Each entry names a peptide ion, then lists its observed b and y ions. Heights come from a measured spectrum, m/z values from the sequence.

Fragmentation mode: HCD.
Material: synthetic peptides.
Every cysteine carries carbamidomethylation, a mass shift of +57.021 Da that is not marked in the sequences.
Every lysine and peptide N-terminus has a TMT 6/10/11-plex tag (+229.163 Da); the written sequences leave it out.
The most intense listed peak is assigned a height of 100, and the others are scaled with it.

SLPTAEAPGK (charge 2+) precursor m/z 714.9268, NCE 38
{1112.651, 3} [y9]
{999.567, 27} [y8]
{902.514, 4} [y7]
{899.504, 12} [b7]
{828.466, 18} [b6]
{801.467, 8} [y6]
{730.430, 9} [y5]
{699.424, 8} [b5]
{628.387, 7} [b4]
{601.387, 29} [y4]
{530.350, 95} [y3]
{527.339, 2} [b3]
{500.287, 2} [y8++]
{433.297, 6} [y2]
{430.286, 81} [b2]
{376.276, 17} [y1]
{317.202, 100} [b1]

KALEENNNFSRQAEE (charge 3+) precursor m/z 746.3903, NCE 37
{1650.735, 3} [y14]
{1466.614, 7} [y12]
{1337.572, 12} [y11]
{1208.529, 14} [y10]
{1143.677, 4} [b6]
{1094.486, 17} [y9]
{1029.635, 5} [b5]
{980.443, 23} [y8]
{945.515, 4} [b12++]
{900.592, 11} [b4]
{881.486, 7} [b11++]
{866.400, 27} [y7]
{803.435, 15} [b10++]
{771.549, 8} [b3]
{759.919, 17} [b9++]
{719.332, 33} [y6]
{686.385, 71} [b8++]
{658.465, 11} [b2]
{632.300, 11} [y5]
{629.364, 69} [b7++]
{587.428, 20} [b1]
{572.342, 61} [b6++]
{515.321, 65} [b5++]
{476.199, 3} [y4]
{450.800, 100} [b4++]
{386.278, 67} [b3++]
{329.736, 62} [b2++]
{294.218, 39} [b1++]
{277.103, 4} [y2]
{148.060, 16} [y1]

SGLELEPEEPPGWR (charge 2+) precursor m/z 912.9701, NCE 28
{1213.615, 62} [b9]
{1084.572, 12} [b8]
{967.463, 50} [y8]
{858.477, 62} [b6]
{729.434, 12} [b5]
{616.350, 12} [b4]
{612.325, 100} [y5]

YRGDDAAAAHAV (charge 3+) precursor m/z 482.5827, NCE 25
{1120.558, 3} [b9]
{725.358, 1} [y8]
{629.312, 10} [b10++]
{610.331, 4} [y7]
{560.783, 100} [b9++]
{539.294, 1} [y6]
{525.264, 22} [b8++]
{489.746, 6} [b7++]
{468.257, 2} [y5]
{454.227, 2} [b6++]
{418.709, 21} [b5++]
{361.195, 9} [b4++]
{326.182, 5} [y3]
{189.123, 12} [y2]
{118.086, 2} [y1]

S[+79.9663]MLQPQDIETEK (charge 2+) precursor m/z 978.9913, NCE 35
{1429.774, 3} [y10]
{1316.690, 7} [y9]
{1188.631, 100} [y8]
{1091.578, 7} [y7]
{963.520, 20} [y6]
{848.493, 41} [y5]
{769.352, 35} [b4]
{735.409, 28} [y4]
{641.293, 25} [b3]
{606.366, 40} [y3]
{594.819, 7} [y8++]
{528.209, 5} [b2]
{505.318, 24} [y2]
{397.169, 29} [b1]
{376.276, 78} [y1]

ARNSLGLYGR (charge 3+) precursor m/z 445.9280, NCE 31
{941.573, 8} [b7]
{879.468, 11} [y8]
{828.489, 6} [b6]
{765.425, 12} [y7]
{678.393, 17} [y6]
{581.333, 32} [b9++]
{565.309, 100} [y5]
{552.822, 29} [b8++]
{518.288, 2} [y9++]
{508.288, 13} [y4]
{471.290, 46} [b7++]
{414.748, 20} [b6++]
{395.204, 30} [y3]
{386.237, 5} [b5++]
{339.700, 1} [y6++]
{329.695, 13} [b4++]
{301.207, 3} [b1]
{286.179, 13} [b3++]
{283.158, 1} [y5++]
{254.648, 2} [y4++]
{232.140, 8} [y2]
{229.158, 22} [b2++]
{198.106, 1} [y3++]
{175.119, 22} [y1]

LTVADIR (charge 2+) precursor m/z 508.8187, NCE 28
{842.518, 1} [b6]
{729.434, 62} [b5]
{674.383, 1} [y6]
{614.407, 1} [b4]
{543.370, 2} [b3]
{444.302, 1} [b2]
{343.254, 3} [b1]
{288.203, 100} [y2]
{175.119, 4} [y1]

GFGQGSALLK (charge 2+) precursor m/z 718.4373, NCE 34
{1149.683, 8} [y9]
{1060.599, 24} [b9]
{1002.615, 19} [y8]
{947.515, 30} [b8]
{945.593, 6} [y7]
{834.431, 27} [b7]
{817.534, 26} [y6]
{763.394, 19} [b6]
{760.513, 13} [y5]
{676.362, 13} [b5]
{673.481, 16} [y4]
{619.340, 30} [b4]
{602.444, 22} [y3]
{575.345, 1} [y9++]
{491.282, 20} [b3]
{489.360, 47} [y2]
{434.260, 32} [b2]
{376.276, 100} [y1]
{287.192, 35} [b1]

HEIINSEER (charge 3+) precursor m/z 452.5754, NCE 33
{860.447, 3} [y7]
{836.483, 1} [b5]
{747.363, 34} [y6]
{722.440, 5} [b4]
{634.279, 83} [y5]
{609.356, 67} [b3]
{520.236, 30} [y4]
{496.272, 100} [b2]
{433.204, 7} [y3]
{418.745, 3} [b5++]
{367.229, 36} [b1]
{361.724, 4} [b4++]
{305.182, 26} [b3++]
{304.162, 21} [y2]
{248.639, 30} [b2++]
{184.118, 3} [b1++]
{175.119, 17} [y1]

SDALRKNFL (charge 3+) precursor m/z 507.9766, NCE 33
{750.471, 4} [y4]
{616.350, 4} [b4]
{603.364, 5} [y8++]
{545.850, 100} [y7++]
{510.332, 2} [y6++]
{503.266, 21} [b3]
{453.790, 2} [y5++]
{432.229, 61} [b2]
{386.729, 5} [b5++]
{317.202, 2} [b1]
{279.170, 4} [y2]
{132.102, 3} [y1]

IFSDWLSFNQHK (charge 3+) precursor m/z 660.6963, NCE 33
{1467.747, 4} [b10]
{1339.688, 6} [b9]
{1078.577, 28} [b7]
{991.545, 42} [b6]
{989.537, 29} [y6]
{902.505, 13} [y5]
{878.461, 70} [b5]
{819.417, 7} [y11++]
{802.907, 5} [b11++]
{755.436, 38} [y4]
{692.382, 97} [b4]
{644.854, 14} [y8++]
{641.393, 24} [y3]
{577.355, 6} [b3]
{551.814, 7} [y7++]
{513.335, 100} [y2]
{495.272, 33} [y6++]
{490.323, 7} [b2]
{451.756, 24} [y5++]
{378.222, 25} [y4++]
{376.276, 95} [y1]
{343.254, 18} [b1]
{321.200, 6} [y3++]
{257.171, 41} [y2++]

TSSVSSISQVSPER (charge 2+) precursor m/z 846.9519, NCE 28
{1362.686, 49} [y13]
{1275.654, 26} [y12]
{1205.657, 50} [b10]
{1106.589, 31} [b9]
{1089.553, 73} [y10]
{1002.521, 30} [y9]
{978.531, 19} [b8]
{915.489, 10} [y8]
{891.498, 60} [b7]
{802.405, 53} [y7]
{778.414, 38} [b6]
{715.373, 21} [y6]
{691.382, 23} [b5]
{604.350, 61} [b4]
{587.315, 22} [y5]
{505.282, 41} [b3]
{488.246, 45} [y4]
{418.250, 36} [b2]
{401.214, 47} [y3]
{331.218, 80} [b1]
{175.119, 100} [y1]